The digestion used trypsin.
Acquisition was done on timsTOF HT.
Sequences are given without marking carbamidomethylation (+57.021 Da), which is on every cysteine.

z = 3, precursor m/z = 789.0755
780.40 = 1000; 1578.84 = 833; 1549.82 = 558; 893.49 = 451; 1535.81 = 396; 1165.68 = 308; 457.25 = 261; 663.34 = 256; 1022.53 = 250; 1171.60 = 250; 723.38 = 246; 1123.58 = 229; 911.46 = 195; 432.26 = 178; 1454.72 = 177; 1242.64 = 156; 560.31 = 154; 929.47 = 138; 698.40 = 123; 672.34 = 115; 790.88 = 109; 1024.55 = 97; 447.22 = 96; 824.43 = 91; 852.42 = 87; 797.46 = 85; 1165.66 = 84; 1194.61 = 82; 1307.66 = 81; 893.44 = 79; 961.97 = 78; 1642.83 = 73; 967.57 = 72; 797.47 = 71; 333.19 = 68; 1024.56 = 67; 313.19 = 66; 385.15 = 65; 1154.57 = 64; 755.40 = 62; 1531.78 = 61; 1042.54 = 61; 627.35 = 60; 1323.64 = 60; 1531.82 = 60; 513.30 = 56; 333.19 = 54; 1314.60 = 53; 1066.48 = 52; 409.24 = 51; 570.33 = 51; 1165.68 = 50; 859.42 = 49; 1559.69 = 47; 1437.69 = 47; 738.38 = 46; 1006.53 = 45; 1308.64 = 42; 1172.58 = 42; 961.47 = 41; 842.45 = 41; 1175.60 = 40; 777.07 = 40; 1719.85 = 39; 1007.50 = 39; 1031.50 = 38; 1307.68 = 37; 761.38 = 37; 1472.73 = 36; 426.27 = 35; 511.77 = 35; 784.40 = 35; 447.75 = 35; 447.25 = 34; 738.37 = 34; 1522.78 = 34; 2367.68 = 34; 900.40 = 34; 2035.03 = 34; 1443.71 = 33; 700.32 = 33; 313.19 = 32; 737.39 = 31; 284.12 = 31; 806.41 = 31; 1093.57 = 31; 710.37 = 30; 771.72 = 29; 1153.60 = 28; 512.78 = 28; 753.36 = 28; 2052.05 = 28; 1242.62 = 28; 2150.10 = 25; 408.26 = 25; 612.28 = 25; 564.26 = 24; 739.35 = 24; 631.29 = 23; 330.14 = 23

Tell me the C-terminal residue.
Arginine, symbol R.

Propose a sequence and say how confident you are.
QAIISNQSSLEATEIGYQVGTR, probability 99%

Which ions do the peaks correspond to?
* 780.40 = y7
* 893.49 = y8
* 1022.53 = y9
* 1171.60 = b11
* 723.38 = y6
* 1123.58 = y10
* 911.46 = b9-H2O
* 432.26 = y4
* 1454.72 = b14-H2O
* 1242.64 = b12
* 560.31 = y5
* 929.47 = b9
* 1024.55 = b10-H2O
* 824.43 = b8-H2O
* 1194.61 = y11
* 961.97 = y18-NH3++
* 1642.83 = b16
* 313.19 = b3
* 1154.57 = b11-NH3
* 755.40 = b7
* 1042.54 = b10
* 627.35 = b6
* 1323.64 = y12
* 513.30 = b5
* 333.19 = y3
* 409.24 = b4-NH3
* 961.47 = y18-H2O++
* 842.45 = b8
* 1472.73 = b14
* 426.27 = b4
* 511.77 = y9++
* 447.75 = y8++ iso1
* 447.25 = y8++
* 738.37 = b7-NH3
* 2035.03 = y19-H2O
* 737.39 = b7-H2O
* 710.37 = y13-NH3++
* 1153.60 = b11-H2O
* 408.26 = b4-H2O
* 330.14 = int SNQ

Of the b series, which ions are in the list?
b3, b4, b5, b6, b7, b8, b9, b10, b11, b12, b14 and b16.

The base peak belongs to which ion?
At m/z 780.40: y7, corresponding to the last 7 residues (GYQVGTR), charge 1+.